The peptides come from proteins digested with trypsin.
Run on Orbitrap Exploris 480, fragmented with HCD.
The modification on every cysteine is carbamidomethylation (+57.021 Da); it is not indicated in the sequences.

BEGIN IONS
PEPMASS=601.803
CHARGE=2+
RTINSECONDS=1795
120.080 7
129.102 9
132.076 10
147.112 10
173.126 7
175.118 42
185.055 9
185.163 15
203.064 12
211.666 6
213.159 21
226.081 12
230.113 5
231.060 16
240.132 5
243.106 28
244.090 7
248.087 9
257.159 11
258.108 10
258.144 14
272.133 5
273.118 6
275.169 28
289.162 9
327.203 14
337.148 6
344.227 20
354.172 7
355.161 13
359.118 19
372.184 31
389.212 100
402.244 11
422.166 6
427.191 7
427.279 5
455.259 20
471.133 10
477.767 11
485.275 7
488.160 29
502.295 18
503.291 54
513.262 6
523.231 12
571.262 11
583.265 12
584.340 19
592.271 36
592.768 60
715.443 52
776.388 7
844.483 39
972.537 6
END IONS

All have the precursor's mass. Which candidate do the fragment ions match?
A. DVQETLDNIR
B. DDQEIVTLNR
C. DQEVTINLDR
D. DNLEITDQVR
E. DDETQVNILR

Choose B, DDQEIVTLNR. Matched b and y ions: 2 for A, 10 for B, 2 for C, 2 for D and 3 for E.

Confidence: high
Fragment ions:
- 175.118: y1
- 203.064: a2
- 231.060: b2
- 272.133: y2-NH3
- 289.162: y2
- 359.118: b3
- 402.244: y3
- 471.133: b4-NH3
- 477.767: y8-H2O²⁺
- 485.275: y4-H2O
- 488.160: b4
- 503.291: y4
- 715.443: y6
- 844.483: y7
- 972.537: y8